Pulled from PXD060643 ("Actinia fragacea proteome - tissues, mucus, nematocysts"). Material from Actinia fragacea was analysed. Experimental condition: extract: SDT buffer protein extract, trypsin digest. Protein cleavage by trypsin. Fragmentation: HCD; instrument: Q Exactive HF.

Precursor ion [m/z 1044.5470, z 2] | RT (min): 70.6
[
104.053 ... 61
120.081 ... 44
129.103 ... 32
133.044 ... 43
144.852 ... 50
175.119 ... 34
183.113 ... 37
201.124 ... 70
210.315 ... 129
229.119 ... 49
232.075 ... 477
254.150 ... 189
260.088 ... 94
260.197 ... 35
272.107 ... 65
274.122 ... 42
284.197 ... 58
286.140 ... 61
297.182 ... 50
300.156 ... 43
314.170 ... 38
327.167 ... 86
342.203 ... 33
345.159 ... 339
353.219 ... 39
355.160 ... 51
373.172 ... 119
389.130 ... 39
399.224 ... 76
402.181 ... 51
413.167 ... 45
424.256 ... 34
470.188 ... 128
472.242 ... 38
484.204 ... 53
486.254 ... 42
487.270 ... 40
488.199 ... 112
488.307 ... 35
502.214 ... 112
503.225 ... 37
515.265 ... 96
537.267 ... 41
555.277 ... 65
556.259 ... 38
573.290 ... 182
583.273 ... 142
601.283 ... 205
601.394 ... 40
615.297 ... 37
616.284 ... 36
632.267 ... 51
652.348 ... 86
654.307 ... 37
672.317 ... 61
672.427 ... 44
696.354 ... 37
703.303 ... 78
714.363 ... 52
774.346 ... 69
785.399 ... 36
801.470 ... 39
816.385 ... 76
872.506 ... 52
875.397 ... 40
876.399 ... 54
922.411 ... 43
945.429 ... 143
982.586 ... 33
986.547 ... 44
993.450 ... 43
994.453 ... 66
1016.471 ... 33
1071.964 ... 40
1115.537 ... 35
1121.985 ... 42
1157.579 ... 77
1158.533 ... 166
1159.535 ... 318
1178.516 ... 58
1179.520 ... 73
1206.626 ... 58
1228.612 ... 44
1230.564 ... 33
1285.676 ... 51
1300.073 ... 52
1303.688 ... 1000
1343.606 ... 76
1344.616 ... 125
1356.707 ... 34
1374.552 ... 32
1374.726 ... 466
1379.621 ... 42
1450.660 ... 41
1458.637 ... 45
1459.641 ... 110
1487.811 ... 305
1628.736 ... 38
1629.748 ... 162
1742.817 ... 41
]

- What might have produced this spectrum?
  EVSDGIIAPGYNAEALEVLK, confident, 99%

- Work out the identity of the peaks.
  1303.688 y12, 1374.726 y13, 1487.811 y14, 601.283 b6, 573.290 a6, 583.273 b6-H2O, 470.188 b5-H2O, 373.172 internal SDGI, 488.199 b5, 260.088 internal SDG, 652.348 y12 2+, 399.224 internal DGII, 201.124 a2, 286.140 internal DGI, 284.197 internal GII, 1206.626 y11, 872.506 y8, 714.363 b7, 1285.676 y12-H2O, 632.267 internal PGYNAE, 229.119 b2, 413.167 b4-H2O, 986.547 y9, 672.427 y6, 601.394 y5, 801.470 y7, 314.170 internal EAL, 696.354 b7-H2O, 503.225 internal PGYNA, 785.399 b8, 488.307 y4, 260.197 y2, 1356.707 y13-H2O, 342.203 internal LEV, 129.103 y1-H2O

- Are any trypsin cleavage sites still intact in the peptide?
  It has none.